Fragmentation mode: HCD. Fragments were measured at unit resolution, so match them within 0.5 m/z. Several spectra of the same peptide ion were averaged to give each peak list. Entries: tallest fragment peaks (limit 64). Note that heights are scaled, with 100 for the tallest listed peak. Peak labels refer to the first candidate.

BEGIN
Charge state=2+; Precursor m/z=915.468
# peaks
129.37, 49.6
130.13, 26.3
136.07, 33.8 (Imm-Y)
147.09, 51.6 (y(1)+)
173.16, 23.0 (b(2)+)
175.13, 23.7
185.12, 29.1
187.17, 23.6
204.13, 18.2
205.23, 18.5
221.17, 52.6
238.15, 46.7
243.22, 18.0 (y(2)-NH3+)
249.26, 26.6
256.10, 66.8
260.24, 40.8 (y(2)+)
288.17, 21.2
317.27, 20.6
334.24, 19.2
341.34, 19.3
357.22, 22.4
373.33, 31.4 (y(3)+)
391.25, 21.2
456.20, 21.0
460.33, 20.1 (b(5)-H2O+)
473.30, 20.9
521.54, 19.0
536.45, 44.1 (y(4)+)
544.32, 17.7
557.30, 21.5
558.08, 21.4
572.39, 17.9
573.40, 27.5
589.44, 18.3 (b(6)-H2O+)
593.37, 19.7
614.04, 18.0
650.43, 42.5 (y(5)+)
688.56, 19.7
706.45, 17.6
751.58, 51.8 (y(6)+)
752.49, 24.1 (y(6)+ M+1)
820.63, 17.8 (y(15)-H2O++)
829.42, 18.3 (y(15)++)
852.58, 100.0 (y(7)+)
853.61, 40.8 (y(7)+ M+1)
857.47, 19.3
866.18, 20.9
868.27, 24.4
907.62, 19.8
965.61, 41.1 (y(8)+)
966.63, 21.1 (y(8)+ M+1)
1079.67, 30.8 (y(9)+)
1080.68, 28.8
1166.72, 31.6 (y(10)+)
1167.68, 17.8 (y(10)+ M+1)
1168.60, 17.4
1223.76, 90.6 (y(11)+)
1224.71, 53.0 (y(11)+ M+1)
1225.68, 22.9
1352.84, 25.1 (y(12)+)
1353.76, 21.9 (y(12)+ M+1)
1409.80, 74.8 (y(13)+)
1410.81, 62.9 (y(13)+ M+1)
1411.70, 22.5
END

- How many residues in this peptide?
  17 residues long.

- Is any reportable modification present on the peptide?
  None to report.

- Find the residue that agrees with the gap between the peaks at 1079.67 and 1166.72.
  Peak-to-peak difference 87.05; matches serine (S), residue mass 87.03.

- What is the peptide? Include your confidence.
  1) ATTFGEGSNLTTNYIIK: 99%

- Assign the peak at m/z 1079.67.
  You are looking at y(9)+ at m/z 1079.67, which corresponds to the last 9 residues (NLTTNYIIK), charge 1+.